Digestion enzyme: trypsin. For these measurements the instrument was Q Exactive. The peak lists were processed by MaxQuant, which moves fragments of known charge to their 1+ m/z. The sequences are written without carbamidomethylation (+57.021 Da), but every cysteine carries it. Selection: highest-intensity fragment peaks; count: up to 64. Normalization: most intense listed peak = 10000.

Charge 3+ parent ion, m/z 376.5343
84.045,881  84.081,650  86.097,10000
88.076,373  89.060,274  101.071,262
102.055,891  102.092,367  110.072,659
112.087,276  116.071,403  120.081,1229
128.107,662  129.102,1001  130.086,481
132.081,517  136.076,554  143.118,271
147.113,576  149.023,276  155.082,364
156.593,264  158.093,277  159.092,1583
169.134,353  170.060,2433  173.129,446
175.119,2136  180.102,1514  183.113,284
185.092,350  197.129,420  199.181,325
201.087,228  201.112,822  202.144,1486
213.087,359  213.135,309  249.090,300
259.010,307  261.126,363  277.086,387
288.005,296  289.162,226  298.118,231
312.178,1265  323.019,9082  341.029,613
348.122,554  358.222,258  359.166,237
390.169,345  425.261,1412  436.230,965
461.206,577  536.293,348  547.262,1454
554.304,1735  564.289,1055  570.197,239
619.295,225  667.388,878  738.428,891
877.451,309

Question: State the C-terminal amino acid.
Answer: It is arginine (R).

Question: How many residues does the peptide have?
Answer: Residues: 9.

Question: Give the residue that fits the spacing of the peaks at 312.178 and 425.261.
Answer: Subtraction gives 113.083, which matches the residue mass of leucine or isoleucine (L/I) (113.084).

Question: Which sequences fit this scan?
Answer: IM(ox)EAIELHR, probability 99%

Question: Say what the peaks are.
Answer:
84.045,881[Imm-E-H2O]  84.081,650[?]  86.097,10000[Imm-L/I]
88.076,373[?]  89.060,274[?]  101.071,262[?]
102.055,891[Imm-E]  102.092,367[?]  110.072,659[Imm-H]
112.087,276[Imm-R-NH3]  116.071,403[?]  120.081,1229[?]
128.107,662[?]  129.102,1001[?]  130.086,481[?]
132.081,517[?]  136.076,554[?]  143.118,271[?]
147.113,576[?]  149.023,276[?]  155.082,364[?]
156.593,264[y2(2+)]  158.093,277[y1-NH3]  159.092,1583[?]
169.134,353[?]  170.060,2433[?]  173.129,446[?]
175.119,2136[y1]  180.102,1514[?]  183.113,284[?]
185.092,350[?]  197.129,420[b2-CH4SO]  199.181,325[?]
201.087,228[?]  201.112,822[?]  202.144,1486[?]
213.087,359[?]  213.135,309[y3(2+)]  249.090,300[?]
259.010,307[?]  261.126,363[b2]  277.086,387[?]
288.005,296[?]  289.162,226[?]  298.118,231[?]
312.178,1265[y2]  323.019,9082[?]  341.029,613[?]
348.122,554[internal-M(ox)EA]  358.222,258[?]  359.166,237[?]
390.169,345[b3]  425.261,1412[y3]  436.230,965[?]
461.206,577[b4]  536.293,348[y4-H2O]  547.262,1454[?]
554.304,1735[y4]  564.289,1055[?]  570.197,239[?]
619.295,225[?]  667.388,878[y5]  738.428,891[y6]
877.451,309[?]

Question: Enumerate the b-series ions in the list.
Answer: b2, b3 and b4.